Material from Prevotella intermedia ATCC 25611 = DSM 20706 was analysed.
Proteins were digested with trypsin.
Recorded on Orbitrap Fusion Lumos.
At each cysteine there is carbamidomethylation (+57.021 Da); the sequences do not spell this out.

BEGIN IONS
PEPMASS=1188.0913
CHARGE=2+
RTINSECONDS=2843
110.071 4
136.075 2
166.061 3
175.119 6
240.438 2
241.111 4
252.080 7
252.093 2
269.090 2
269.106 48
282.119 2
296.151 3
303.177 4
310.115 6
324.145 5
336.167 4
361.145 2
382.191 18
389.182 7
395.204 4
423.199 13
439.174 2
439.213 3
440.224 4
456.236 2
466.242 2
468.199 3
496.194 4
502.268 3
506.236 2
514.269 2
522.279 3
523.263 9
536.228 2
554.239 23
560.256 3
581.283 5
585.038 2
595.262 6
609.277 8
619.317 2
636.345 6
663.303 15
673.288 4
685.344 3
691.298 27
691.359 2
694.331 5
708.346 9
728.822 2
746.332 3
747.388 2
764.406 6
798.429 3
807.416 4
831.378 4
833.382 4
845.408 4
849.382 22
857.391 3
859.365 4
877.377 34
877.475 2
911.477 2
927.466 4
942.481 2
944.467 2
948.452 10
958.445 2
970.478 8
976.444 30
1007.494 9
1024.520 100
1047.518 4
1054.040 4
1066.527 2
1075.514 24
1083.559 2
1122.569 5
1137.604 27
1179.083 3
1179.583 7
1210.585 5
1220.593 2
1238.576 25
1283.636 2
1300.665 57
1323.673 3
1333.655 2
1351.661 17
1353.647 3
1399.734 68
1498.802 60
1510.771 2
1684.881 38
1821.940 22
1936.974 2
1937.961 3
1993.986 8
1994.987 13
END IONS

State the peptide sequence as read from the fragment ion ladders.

The uncharged mass of the precursor at m/z 1188.0913 (2+) is 2374.168 Da.

Take water plus a proton (19.018) as the start and read the y series from the C-terminus:
y1 175.119: +156.101 = R
y? 303.177: +128.058 = a mass that would fit Q, or A + G
y? 466.242: +163.065 = Y
y? 523.263: +57.021 = G
y? 636.345: +113.082 = L/I
y? 764.406: +128.061 = Q
y? 927.466: +163.060 = Y
y? 1024.520: +97.054 = P
y? 1137.604: +113.084 = L/I
y? 1300.665: +163.061 = Y
y? 1399.734: +99.069 = V
y? 1498.802: +99.068 = V
y? 1684.881: +186.079 = W
y? 1821.940: +137.059 = H
y? 1936.974: +115.034 = D
y? 1993.986: +57.012 = G
From the final y ion to the full peptide (MH+): 381.19 = a stretch that the mass alone does not identify

b series, read from the N-terminus, beginning at a proton (1.007):
b2 269.106: +268.099 = a mass that would fit H + M
b3 382.191: +113.085 = L/I
b4 439.213: +57.022 = G
b5 554.239: +115.026 = D
b6 691.298: +137.059 = H
b7 877.377: +186.079 = W
b8 976.444: +99.067 = V
b9 1075.514: +99.070 = V
b10 1238.576: +163.062 = Y
b11 1351.661: +113.085 = L/I

Result: [gap 268.099]LGDHWVVYLPYQLGY[gap 128.058]R, incomplete where a mass is shown. Read L as L or I.

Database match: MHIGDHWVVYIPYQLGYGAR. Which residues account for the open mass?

Gap 268.099 -> MH (268.099)
Gap 128.058 -> GA (128.059)
Total: 2374.168 Da calculated, 2374.168 Da from the precursor.

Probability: 0.99
Fragment annotation:
imm(H) 110.07
imm(Y) 136.08
y1 175.12
a2 241.11
b2 269.11
int HW-CO 296.15
y3 303.18
int GDH 310.12
int HW 324.15
b3 382.19
int PYQ 389.18
int HIGD 423.20
int DHW 439.17
b4 439.21
y4 466.24
int GDHW 496.19
int IPYQ 502.27
y5-NH3 506.24
int HWVV 522.28
y5 523.26
b5-H2O 536.23
b5 554.24
y6-NH3 619.32
y6 636.35
a6 663.30
b6-H2O 673.29
b6 691.30
y7 764.41
a7 849.38
b7-H2O 859.37
b7 877.38
y15^2+ 911.48
y8 927.47
a8 948.45
b8 976.44
y9-NH3 1007.49
y9 1024.52
a9 1047.52
y18^2+ 1054.04
b9 1075.51
y19^2+ 1122.57
y10 1137.60
parent-H2O^2+ 1179.08
parent-NH3^2+ 1179.58
a10 1210.59
b10 1238.58
y11-NH3 1283.64
y11 1300.67
a11 1323.67
b11-H2O 1333.66
b11 1351.66
y12 1399.73
y13 1498.80
y14 1684.88
y15 1821.94
y16 1936.97
y16 isotope 1937.96
y17 1993.99
y17 isotope 1994.99